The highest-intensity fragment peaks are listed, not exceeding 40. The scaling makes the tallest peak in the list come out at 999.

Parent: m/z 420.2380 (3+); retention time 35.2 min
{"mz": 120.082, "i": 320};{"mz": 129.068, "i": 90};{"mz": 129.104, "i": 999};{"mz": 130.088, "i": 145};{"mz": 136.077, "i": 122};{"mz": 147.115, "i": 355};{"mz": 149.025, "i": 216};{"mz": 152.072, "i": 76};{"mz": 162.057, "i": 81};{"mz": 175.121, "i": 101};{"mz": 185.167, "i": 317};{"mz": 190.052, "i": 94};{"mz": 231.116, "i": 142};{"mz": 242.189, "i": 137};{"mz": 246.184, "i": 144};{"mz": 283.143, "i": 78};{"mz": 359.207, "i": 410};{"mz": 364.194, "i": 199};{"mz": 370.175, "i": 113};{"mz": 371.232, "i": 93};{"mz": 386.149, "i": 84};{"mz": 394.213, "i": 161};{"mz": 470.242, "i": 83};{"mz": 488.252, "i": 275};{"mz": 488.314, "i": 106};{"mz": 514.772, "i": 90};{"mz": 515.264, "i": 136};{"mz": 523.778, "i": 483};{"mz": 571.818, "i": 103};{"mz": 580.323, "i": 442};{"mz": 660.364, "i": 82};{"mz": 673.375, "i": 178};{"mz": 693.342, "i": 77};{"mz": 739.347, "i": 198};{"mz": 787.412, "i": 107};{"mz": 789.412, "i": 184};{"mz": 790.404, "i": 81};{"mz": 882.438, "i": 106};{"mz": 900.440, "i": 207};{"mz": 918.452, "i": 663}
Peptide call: VLKEEGN[Deamidated]ELVK
Probability: 99%
Modifications: deamidation on N7 | Formula: C55H95N13O20 | Calculated monoisotopic mass: 1257.6816 Da | Precursor mass error: +8.4 ppm | Protein: Mitochondrial import receptor subunit TOM34 (TOMM34, Q15785) | Location: 195-205 | Protein's organism: Homo sapiens | Precursor neutral mass: 1257.692 Da | Residues the ladder does not order: G6-N7
Peak labels:
ion	m/z
y(1)-H2O	129.10
y(1)-NH3	130.09
y(1)	147.12
a(2)	185.17
int. LK	242.19
y(2)	246.18
int. LKE	371.23
y(4)	488.31
y(9)-H2O++	514.77
y(9)-NH3++	515.26
y(9)++	523.78
y(10)++	580.32
y(6)	660.36
y(7)	789.41
b(8)-H2O	882.44
b(8)	900.44
y(8)	918.45

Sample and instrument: The sample was obtained from Homo sapiens. The proteins underwent trypsin digestion. Fragmentation type: HCD.